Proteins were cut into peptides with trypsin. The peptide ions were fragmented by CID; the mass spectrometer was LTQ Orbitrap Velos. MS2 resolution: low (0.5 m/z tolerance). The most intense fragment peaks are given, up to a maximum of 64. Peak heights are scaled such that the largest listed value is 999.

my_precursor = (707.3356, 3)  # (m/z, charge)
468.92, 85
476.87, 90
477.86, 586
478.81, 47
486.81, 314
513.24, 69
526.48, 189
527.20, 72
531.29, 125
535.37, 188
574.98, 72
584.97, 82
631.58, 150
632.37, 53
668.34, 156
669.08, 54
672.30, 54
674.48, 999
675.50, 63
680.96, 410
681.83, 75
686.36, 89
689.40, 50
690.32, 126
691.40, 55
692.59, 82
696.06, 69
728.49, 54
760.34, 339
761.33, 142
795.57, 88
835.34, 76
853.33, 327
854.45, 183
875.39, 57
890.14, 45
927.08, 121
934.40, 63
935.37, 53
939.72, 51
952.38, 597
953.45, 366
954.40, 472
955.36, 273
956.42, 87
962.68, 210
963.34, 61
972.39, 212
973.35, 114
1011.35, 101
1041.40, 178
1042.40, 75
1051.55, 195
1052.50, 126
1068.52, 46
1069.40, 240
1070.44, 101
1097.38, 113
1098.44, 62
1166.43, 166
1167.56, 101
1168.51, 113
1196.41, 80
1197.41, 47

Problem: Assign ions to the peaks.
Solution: y4 531.29; y6 760.34; y7 875.39; y8 972.39; y8²⁺ 486.81; y9 1069.40; y9²⁺ 535.37; y10 1168.51; y10²⁺ 584.97; y16²⁺ 927.08; y17²⁺ 962.68; y18²⁺ 1011.35; b6 527.20; b7 690.32; b8 853.33; b9 952.38; b9²⁺ 476.87; b10 1051.55; b11²⁺ 574.98; b13²⁺ 680.96; b15²⁺ 795.57; y4-H2O 513.24; b8-H2O 835.34; b9-H2O 934.40; b7+i 691.40; y6+i 761.33; b8+i 854.45; b9+i 953.45; y8+i 973.35; b10+i 1052.50; y9+i 1070.44

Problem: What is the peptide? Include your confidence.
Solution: VPAGTTYYVVN(-17.03)PDNDENLR, probability 90%

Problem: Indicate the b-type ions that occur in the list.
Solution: b6, b7, b8, b9, b10, b11, b13 and b15.